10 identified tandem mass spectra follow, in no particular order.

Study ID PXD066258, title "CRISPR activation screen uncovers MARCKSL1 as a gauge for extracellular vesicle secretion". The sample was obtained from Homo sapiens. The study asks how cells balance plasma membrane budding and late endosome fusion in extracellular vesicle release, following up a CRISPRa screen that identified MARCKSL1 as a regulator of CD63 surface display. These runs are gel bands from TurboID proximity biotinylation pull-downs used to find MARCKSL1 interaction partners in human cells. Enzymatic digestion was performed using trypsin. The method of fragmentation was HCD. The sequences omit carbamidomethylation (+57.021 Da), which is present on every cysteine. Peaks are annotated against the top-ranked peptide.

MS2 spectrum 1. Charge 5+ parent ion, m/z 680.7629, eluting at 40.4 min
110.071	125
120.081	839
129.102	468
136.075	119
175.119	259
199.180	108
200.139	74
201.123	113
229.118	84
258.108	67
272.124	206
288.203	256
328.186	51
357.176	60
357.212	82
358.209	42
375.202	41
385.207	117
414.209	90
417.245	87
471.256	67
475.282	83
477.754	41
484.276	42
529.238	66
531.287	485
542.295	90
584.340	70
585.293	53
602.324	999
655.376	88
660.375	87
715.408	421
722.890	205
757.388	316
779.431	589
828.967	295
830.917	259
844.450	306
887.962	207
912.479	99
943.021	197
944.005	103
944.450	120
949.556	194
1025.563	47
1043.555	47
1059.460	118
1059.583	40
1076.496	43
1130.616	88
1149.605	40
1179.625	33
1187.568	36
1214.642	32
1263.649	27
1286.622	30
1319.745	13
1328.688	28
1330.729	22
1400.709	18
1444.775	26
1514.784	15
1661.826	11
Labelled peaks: 110.071: imm(H); 120.081: imm(F); 136.075: imm(Y); 175.119: y1; 201.123: internal-ID-CO; 229.118: internal-ID; 258.108: internal-QE; 288.203: y2; 357.176: internal-NEI; 357.212: internal-IDK; 358.209: y6++; 375.202: internal-NLF; 414.209: b3; 417.245: y3; 471.256: internal-NIDK; 477.754: y8-H2O++; 529.238: b4; 531.287: y4; 585.293: y5-NH3; 602.324: y5; 715.408: y6; 757.388: b13++; 830.917: b14++; 844.450: y7; 944.005: b16++; 944.450: b8; 1043.555: y9; 1059.460: b9; 1187.568: b10; 1214.642: b22++; 1286.622: b11; 1328.688: y12
Candidate sequences:
#1 LYHDSTNIDKVNLFILGKDGLAQELANEIR 99%
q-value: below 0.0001
Species: Homo sapiens

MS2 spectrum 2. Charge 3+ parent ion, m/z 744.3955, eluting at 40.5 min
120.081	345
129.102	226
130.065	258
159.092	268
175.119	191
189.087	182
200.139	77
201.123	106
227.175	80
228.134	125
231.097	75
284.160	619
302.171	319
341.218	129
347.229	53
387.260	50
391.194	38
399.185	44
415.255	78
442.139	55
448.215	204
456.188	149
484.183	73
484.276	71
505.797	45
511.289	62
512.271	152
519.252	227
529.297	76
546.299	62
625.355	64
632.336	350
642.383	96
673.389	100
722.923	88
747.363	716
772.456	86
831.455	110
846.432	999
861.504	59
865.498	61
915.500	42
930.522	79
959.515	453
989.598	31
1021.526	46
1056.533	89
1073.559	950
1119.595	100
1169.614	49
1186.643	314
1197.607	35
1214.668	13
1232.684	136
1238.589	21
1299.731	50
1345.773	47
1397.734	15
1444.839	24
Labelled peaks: 129.102: y1-H2O; 159.092: imm(W); 231.097: a2; 347.229: y3; 484.183: b4-H2O; 673.389: y13++; 722.923: y14++; 772.456: y15++; 861.504: y8; 865.498: y16++; 989.598: y9; 1214.668: y12-H2O; 1232.684: y12; 1345.773: y13; 1444.839: y14
Candidate sequences:
#1 EEGWWVVIGDAKSNSLISIK 90%
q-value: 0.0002
Species: Homo sapiens

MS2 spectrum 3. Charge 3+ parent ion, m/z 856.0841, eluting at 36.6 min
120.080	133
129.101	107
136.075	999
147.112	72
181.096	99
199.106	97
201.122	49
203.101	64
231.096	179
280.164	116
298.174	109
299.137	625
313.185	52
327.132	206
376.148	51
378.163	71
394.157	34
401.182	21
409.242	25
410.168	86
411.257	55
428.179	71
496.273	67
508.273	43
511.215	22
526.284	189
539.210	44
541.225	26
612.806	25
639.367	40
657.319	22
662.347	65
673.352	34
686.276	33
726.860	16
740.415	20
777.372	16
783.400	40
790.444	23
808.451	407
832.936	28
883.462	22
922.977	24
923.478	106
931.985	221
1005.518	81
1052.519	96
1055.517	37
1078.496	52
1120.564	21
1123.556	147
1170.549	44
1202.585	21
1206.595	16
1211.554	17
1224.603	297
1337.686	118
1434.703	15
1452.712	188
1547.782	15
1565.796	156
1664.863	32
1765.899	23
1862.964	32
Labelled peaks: 120.080: imm(F); 129.101: y1-H2O; 136.075: imm(Y); 147.112: y1; 181.096: internal-PT-H2O; 199.106: internal-PT; 201.122: internal-TV; 203.101: internal-TE-CO; 231.096: internal-TE; 280.164: internal-PTV-H2O; 298.174: internal-PTV; 299.137: a2; 313.185: internal-PSK; 327.132: b2; 376.148: internal-YTE-H2O; 378.163: internal-TEF; 394.157: internal-YTE; 409.242: y3; 410.168: b3-H2O; 411.257: internal-PTVL; 428.179: b3; 496.273: y4; 526.284: internal-PTVLD; 539.210: b4-H2O; 541.225: internal-YTEF; 612.806: y11++; 639.367: internal-PTVLDI; 662.347: internal-PSKSYV; 686.276: b5-H2O; 726.860: y13++; 783.400: y14++; 790.444: y7-H2O; 808.451: y7; 832.936: y15++; 883.462: y16++; 922.977: y17-H2O++; 923.478: y8; 931.985: y17++; 1005.518: y18++; 1052.519: y9; 1120.564: y20++; 1123.556: y10; 1206.595: y11-H2O; 1211.554: b10-H2O; 1224.603: y11; 1337.686: y12; 1434.703: y13-H2O; 1452.712: y13; 1547.782: y14-H2O; 1565.796: y14; 1664.863: y15; 1765.899: y16; 1862.964: y17
Candidate sequences:
#1 YYTEFPTVLDITAEDPSKSYVK 99%
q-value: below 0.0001
Species: Homo sapiens

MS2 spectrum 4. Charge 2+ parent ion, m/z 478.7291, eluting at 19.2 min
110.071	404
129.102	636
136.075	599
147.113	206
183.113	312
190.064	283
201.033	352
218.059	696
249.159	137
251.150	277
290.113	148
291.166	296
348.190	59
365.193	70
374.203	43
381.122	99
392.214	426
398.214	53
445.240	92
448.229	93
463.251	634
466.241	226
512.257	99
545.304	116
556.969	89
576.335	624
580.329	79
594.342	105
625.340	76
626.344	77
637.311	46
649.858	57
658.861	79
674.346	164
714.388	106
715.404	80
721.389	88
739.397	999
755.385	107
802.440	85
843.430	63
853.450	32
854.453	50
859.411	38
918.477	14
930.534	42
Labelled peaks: 129.102: y1-H2O; 136.075: imm(Y); 147.113: y1; 190.064: a2; 218.059: b2; 291.166: y3; 348.190: internal-YLA; 374.203: y4-H2O; 381.122: b3; 392.214: y4; 445.240: y5-H2O; 463.251: y5; 576.335: y6; 721.389: y7-H2O; 739.397: y7
Candidate sequences:
#1 GCYLATGSK 99%
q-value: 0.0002
Species: Homo sapiens

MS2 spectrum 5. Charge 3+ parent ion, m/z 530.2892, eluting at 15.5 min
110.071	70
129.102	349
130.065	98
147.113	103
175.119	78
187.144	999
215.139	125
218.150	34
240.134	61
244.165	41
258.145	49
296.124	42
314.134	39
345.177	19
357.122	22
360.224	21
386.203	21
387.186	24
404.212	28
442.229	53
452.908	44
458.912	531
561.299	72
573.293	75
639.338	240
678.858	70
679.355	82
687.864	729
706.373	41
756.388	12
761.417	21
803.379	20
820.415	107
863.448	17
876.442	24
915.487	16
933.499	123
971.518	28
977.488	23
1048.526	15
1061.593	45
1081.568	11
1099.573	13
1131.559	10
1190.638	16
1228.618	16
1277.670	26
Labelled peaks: 129.102: y1-H2O; 147.113: y1; 187.144: a2; 215.139: b2; 258.145: y2-H2O; 296.124: internal-PSE-H2O; 314.134: internal-PSE; 345.177: y6-NH3++; 386.203: y3-H2O; 387.186: y3-NH3; 404.212: y3; 442.229: internal-PSEK; 458.912: y12+++; 639.338: y11++; 678.858: y12-H2O++; 679.355: y12-NH3++; 687.864: y12++; 706.373: y6; 820.415: y7; 915.487: y8-H2O; 933.499: y8; 1061.593: y9; 1190.638: y10; 1277.670: y11
Candidate sequences:
#1 TIPSEKLNSSKQEK 99%
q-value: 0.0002
Species: Homo sapiens

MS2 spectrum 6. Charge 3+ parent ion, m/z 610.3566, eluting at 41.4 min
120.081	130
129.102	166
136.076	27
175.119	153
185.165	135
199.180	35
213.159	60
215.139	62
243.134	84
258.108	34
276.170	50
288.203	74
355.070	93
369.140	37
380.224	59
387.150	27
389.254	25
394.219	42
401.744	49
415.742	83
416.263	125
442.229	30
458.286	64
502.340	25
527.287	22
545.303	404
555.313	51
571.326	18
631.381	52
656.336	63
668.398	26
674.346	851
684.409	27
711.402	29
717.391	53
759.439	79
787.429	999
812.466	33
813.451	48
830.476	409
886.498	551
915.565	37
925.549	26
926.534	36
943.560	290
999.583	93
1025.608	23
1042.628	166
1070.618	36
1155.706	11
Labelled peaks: 120.081: imm(F); 175.119: y1; 185.165: internal-LV-CO; 213.159: internal-LV; 215.139: internal-LE-CO; 243.134: internal-LE; 258.108: internal-EQ; 276.170: b2; 288.203: y2; 369.140: internal-EEQ-H2O; 380.224: b6++; 387.150: internal-EEQ; 389.254: b3; 394.219: y6++; 415.742: b7++; 416.263: y3; 442.229: internal-LEQA; 502.340: b4; 527.287: y4-H2O; 545.303: y4; 631.381: b5; 656.336: y5-H2O; 674.346: y5; 759.439: b6; 787.429: y6; 812.466: b7-H2O; 813.451: b7-NH3; 830.476: b7; 886.498: y7; 915.565: a8; 925.549: b8-H2O; 926.534: b8-NH3; 943.560: b8; 999.583: y8; 1025.608: b9-NH3; 1042.628: b9; 1070.618: y9; 1155.706: b10
Candidate sequences:
#1 FKLLEQALVIEEQLR 98%
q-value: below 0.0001

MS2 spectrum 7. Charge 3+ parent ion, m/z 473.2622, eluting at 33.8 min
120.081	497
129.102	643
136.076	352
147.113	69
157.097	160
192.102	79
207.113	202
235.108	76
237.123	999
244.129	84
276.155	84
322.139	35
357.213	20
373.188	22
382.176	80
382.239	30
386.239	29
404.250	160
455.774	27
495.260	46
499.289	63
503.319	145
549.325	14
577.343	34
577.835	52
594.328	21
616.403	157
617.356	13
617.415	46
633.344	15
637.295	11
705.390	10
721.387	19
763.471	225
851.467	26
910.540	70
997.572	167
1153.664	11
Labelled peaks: 120.081: imm(F); 129.102: y1-H2O; 136.076: imm(Y); 147.113: y1; 157.097: internal-GV; 207.113: internal-SF-CO; 235.108: internal-SF; 237.123: a2; 244.129: internal-GVS; 276.155: y2; 322.139: b3; 357.213: internal-VKE; 382.176: internal-SFF; 382.239: y6++; 386.239: y3-H2O; 404.250: y3; 455.774: y7++; 495.260: internal-SFFL; 499.289: y8++; 503.319: y4; 616.403: y5; 637.295: b6-H2O; 763.471: y6; 910.540: y7; 997.572: y8; 1153.664: y10
Candidate sequences:
#1 TYGVSFFLVKEK 99%
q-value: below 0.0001

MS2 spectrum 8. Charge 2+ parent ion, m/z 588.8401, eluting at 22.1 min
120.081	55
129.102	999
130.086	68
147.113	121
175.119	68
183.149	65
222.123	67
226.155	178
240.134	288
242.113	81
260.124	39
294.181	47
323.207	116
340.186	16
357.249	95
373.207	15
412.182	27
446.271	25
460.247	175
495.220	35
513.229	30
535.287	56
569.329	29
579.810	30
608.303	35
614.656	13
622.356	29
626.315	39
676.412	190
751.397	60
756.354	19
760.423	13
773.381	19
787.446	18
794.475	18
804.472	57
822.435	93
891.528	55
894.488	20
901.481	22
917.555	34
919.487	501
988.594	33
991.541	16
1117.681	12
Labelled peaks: 175.119: y1; 242.113: b3-H2O; 260.124: b3; 373.207: b4; 676.412: y5; 787.446: y6-NH3; 804.472: y6; 917.555: y7; 988.594: y8
Candidate sequences:
#1 STALQPYIKR 90%
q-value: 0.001
Species: Homo sapiens

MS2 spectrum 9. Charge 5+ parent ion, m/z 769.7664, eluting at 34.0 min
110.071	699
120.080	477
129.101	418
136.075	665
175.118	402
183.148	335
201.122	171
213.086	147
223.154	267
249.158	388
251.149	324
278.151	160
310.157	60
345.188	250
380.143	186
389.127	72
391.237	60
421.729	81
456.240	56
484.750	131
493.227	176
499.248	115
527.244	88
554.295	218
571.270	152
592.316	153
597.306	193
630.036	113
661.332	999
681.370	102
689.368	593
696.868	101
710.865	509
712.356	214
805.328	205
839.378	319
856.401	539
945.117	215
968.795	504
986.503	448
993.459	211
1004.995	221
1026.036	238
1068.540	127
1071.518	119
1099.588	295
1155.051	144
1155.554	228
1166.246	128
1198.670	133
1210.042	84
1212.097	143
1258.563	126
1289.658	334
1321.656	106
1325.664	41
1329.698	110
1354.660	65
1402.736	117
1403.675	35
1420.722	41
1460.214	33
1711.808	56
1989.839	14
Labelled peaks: 110.071: imm(H); 120.080: b2-NH3++; 136.075: imm(Y); 175.118: y1; 421.729: b7++; 456.240: b8-H2O++; 484.750: b9-H2O++; 499.248: y9++; 527.244: internal-PDGSGI; 571.270: y15+++; 597.306: y5; 839.378: y23+++; 856.401: y15++; 986.503: b9; 1068.540: y10; 1099.588: b10; 1210.042: y22++; 1258.563: y23++; 1325.664: y12; 1329.698: b12; 1711.808: y15
Candidate sequences:
#1 RVLECLASGIVMPDGSGIYDPCEKEATDAIGHLDR 90%
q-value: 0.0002
Species: Homo sapiens

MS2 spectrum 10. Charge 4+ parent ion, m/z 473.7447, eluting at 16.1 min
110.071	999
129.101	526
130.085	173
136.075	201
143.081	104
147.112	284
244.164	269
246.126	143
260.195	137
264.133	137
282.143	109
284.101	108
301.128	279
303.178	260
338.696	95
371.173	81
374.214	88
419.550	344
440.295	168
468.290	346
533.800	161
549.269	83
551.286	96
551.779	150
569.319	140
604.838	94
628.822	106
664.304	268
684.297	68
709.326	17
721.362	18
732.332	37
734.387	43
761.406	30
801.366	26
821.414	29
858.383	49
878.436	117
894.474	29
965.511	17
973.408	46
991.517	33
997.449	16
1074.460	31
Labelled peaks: 110.071: imm(H); 129.101: y1-H2O; 130.085: y1-NH3; 147.112: y1; 244.164: y2; 246.126: a2; 264.133: internal-PPS-H2O; 282.143: internal-PPS; 371.173: b3; 533.800: y9++; 569.319: y10++; 604.838: y11++; 684.297: b6; 761.406: y14++
Candidate sequences:
#1 CLPPSEAASDNHLKKPK 90%
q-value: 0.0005
Species: Homo sapiens